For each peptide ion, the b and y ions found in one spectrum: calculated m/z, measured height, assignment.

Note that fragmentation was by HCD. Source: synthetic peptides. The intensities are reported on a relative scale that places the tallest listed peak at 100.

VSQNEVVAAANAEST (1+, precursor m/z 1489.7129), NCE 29
315.166 : 6 = b3+;
429.209 : 12 = b4+;
521.220 : 6 = y5+;
558.252 : 84 = b5+;
592.257 : 5 = y6+;
657.320 : 100 = b6+;
663.294 : 10 = y7+;
734.332 : 35 = y8+;
756.389 : 55 = b7+;
827.426 : 54 = b8+;
833.400 : 27 = y9+;
898.463 : 75 = b9+;
932.468 : 5 = y10+;
969.500 : 51 = b10+;
1083.543 : 16 = b11+;
1154.580 : 60 = b12+;
1283.623 : 11 = b13+;
1370.655 : 5 = b14+

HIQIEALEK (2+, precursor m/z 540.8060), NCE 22
147.113 : 19 = y1+;
251.150 : 100 = b2+;
276.155 : 11 = y2+;
346.690 : 2 = b6++;
379.209 : 6 = b3+;
389.239 : 4 = y3+;
403.232 : 3 = b7++;
460.277 : 9 = y4+;
467.753 : 1 = b8++;
472.277 : 6 = y8++;
492.293 : 4 = b4+;
589.319 : 5 = y5+;
621.336 : 9 = b5+;
692.373 : 8 = b6+;
702.403 : 10 = y6+;
805.457 : 11 = b7+;
830.462 : 73 = y7+;
934.499 : 15 = b8+;
943.546 : 21 = y8+

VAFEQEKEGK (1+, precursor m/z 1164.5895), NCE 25
447.224 : 6 = b4+;
461.272 : 36 = y4+;
575.282 : 12 = b5+;
590.314 : 27 = y5+;
704.325 : 28 = b6+;
718.373 : 26 = y6+;
832.420 : 24 = b7+;
847.416 : 7 = y7+;
961.463 : 100 = b8+;
994.484 : 16 = y8+;
1018.484 : 26 = b9+

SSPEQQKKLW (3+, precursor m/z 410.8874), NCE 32
175.071 : 80 = b2+;
205.097 : 90 = y1+;
318.181 : 38 = y2+;
446.276 : 28 = y3+;
480.269 : 33 = y7++;
528.795 : 100 = y8++;
572.311 : 8 = y9++;
574.371 : 24 = y4+;
702.430 : 10 = y5+;
830.488 : 16 = y6+;
959.531 : 14 = y7+

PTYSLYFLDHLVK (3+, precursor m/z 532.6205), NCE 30
147.113 : 39 = y1+;
199.108 : 34 = b2+;
246.181 : 20 = y2+;
248.666 : 5 = y4++;
306.179 : 3 = y5++;
359.265 : 16 = y3+;
362.171 : 6 = b3+;
362.721 : 14 = y6++;
436.255 : 32 = y7++;
449.203 : 31 = b4+;
496.324 : 41 = y4+;
517.787 : 20 = y8++;
562.287 : 38 = b5+;
611.351 : 82 = y5+;
617.845 : 22 = y10++;
619.298 : 22 = b10++;
675.840 : 10 = b11++;
699.377 : 22 = y11++;
724.435 : 100 = y6+;
725.350 : 27 = b6+;
749.901 : 20 = y12++;
871.504 : 95 = y7+;
1034.567 : 43 = y8+;
1100.530 : 4 = b9+;
1147.651 : 11 = y9+;
1234.683 : 16 = y10+

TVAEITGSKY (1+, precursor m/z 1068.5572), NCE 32
201.123 : 27 = b2+;
272.160 : 29 = b3+;
310.176 : 21 = y2+;
397.208 : 26 = y3+;
401.203 : 100 = b4+;
454.230 : 33 = y4+;
514.287 : 17 = b5+;
555.277 : 75 = y5+;
615.335 : 8 = b6+;
668.361 : 33 = y6+;
672.356 : 6 = b7+;
759.388 : 7 = b8+;
797.404 : 11 = y7+;
868.441 : 27 = y8+;
887.483 : 6 = b9+

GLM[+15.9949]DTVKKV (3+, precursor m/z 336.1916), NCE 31
118.086 : 36 = y1+;
171.113 : 33 = b2+;
187.642 : 1 = y3++;
237.176 : 2 = y4++;
246.181 : 100 = y2+;
287.700 : 24 = y5++;
318.148 : 2 = b3+;
345.213 : 17 = y6++;
374.276 : 77 = y3+;
418.731 : 39 = y7++;
473.345 : 24 = y4+;
574.392 : 32 = y5+;
689.419 : 22 = y6+;
836.455 : 2 = y7+

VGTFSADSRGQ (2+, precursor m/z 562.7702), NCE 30
157.097 : 10 = b2+;
258.145 : 21 = b3+;
434.201 : 8 = y8++;
447.231 : 19 = y4+;
562.258 : 26 = y5+;
563.282 : 50 = b6+;
633.295 : 42 = y6+;
720.327 : 100 = y7+;
867.396 : 31 = y8+;
968.443 : 10 = y9+;
1025.465 : 23 = y10+

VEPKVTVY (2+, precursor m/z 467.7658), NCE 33
182.081 : 100 = y1+;
229.118 : 75 = b2+;
281.150 : 11 = y2+;
353.710 : 20 = y6++;
382.197 : 2 = y3+;
454.266 : 4 = b4+;
481.266 : 2 = y4+;
553.334 : 4 = b5+;
609.361 : 9 = y5+;
654.382 : 13 = b6+;
706.413 : 62 = y6+;
753.451 : 4 = b7+;
835.456 : 1 = y7+

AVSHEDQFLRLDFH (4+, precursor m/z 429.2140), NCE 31
156.077 : 80 = y1+;
171.113 : 12 = b2+;
198.106 : 2 = b4++;
303.145 : 53 = y2+;
400.724 : 5 = y6++;
418.172 : 3 = y3+;
474.259 : 7 = y7++;
486.237 : 72 = y11+++;
515.248 : 100 = y12+++;
531.256 : 4 = y4+;
538.288 : 14 = y8++;
548.271 : 12 = y13+++;
595.801 : 16 = y9++;
660.323 : 48 = y10++;
687.357 : 6 = y5+;
728.852 : 11 = y11++;
772.368 : 5 = y12++;
800.441 : 5 = y6+;
947.510 : 4 = y7+;
1190.595 : 2 = y9+